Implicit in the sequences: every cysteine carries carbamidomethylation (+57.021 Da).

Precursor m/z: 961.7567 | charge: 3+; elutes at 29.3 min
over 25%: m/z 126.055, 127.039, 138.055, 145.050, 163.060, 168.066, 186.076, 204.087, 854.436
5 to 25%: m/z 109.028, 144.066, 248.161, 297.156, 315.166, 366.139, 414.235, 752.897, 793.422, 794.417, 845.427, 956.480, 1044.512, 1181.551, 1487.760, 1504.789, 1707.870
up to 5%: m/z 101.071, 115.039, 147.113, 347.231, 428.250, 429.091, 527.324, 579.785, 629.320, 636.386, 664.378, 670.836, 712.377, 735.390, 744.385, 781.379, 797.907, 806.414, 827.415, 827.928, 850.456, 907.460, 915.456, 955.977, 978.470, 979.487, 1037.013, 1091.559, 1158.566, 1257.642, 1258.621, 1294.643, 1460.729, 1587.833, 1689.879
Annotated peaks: immonium Q (101.071), HexNAc fragment oxonium (138.055), HexNAc fragment oxonium (144.066), y1+ (147.113), HexNAc-2H2O oxonium (168.066), HexNAc-H2O oxonium (186.076), HexNAc oxonium (204.087), y2+ (248.161), b3-H2O+ (297.156), b3+ (315.166), y3+ (347.231), HexHexNAc oxonium (366.139), b4+ (414.235), int(SQVL) (428.250), b5+ (527.324), b11++ (579.785), b12++ (629.320), a6+ (636.386), b6+ (664.378), b13-H2O++ (670.836), y7+ (712.377), Y0++ (752.897), b7+ (793.422), Y1++ (854.436), b9+ (907.460), Y2++ (955.977), Y2++ M+1 (956.480), y9+ (978.470), Y3++ (1037.013), b10+ (1044.512), y10+ (1091.559), b11+ (1158.566), b12+ (1257.642), Y0+ (1504.789), Y1+ (1707.870)
Ranking: {"VSQVLHEGGHN(HexNAc2Hex6)VTK": 0.90}
Cleavages seen: 10 of 13
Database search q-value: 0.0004

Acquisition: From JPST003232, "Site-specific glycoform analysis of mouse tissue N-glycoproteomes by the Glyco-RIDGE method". Material from Mus musculus was analysed. The study maps site-specific N-glycoforms across six mouse tissues (kidney, liver, pancreas, spleen, stomach, testis) to compare glycan heterogeneity between tissues. It uses an MS1-based glycopeptide detection method (Glyco-RIDGE). Glycopeptides were desialylated and some were fractionated on reversed-phase (ODS) before LC-MS. The sample: material: liver. Digest: trypsin. Instrument: LTQ Orbitrap Velos.